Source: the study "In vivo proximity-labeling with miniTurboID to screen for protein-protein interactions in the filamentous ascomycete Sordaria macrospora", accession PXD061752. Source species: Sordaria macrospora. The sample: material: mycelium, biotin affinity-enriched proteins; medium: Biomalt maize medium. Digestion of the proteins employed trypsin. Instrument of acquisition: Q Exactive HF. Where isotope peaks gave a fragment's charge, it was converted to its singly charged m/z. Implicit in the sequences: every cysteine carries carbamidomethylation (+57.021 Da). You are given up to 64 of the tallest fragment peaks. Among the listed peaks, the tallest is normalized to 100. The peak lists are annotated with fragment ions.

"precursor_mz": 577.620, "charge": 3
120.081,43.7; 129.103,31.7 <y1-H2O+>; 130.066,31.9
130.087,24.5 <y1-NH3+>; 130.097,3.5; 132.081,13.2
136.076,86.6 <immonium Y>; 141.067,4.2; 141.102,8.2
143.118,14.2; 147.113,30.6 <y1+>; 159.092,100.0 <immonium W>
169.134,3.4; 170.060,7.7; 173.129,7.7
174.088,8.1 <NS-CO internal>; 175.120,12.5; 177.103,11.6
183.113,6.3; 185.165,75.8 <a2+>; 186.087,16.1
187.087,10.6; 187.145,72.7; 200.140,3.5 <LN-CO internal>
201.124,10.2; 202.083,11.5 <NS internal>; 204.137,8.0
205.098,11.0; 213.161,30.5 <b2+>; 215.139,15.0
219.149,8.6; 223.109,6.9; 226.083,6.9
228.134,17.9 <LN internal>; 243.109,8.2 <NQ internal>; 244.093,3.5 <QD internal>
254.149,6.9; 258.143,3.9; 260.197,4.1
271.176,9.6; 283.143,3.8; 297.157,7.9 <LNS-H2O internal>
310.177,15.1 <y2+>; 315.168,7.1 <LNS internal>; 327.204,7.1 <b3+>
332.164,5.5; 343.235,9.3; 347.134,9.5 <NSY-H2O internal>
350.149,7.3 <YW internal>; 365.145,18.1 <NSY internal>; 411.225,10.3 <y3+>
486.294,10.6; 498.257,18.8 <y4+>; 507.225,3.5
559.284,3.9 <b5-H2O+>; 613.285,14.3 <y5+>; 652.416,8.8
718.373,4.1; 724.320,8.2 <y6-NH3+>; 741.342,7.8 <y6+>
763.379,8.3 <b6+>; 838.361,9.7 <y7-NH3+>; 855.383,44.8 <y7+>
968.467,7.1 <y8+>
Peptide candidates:
1. VLNSYWINQDSTYK, 0.99
PTMs: none | Chemical formula: C79H115N19O25 | Explained intensity: 61% | Cleavages seen: 10 of 13 | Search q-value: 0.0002 | Measured neutral mass: 1729.838 Da | Stretches of unproven order: V1-L2, S4-W6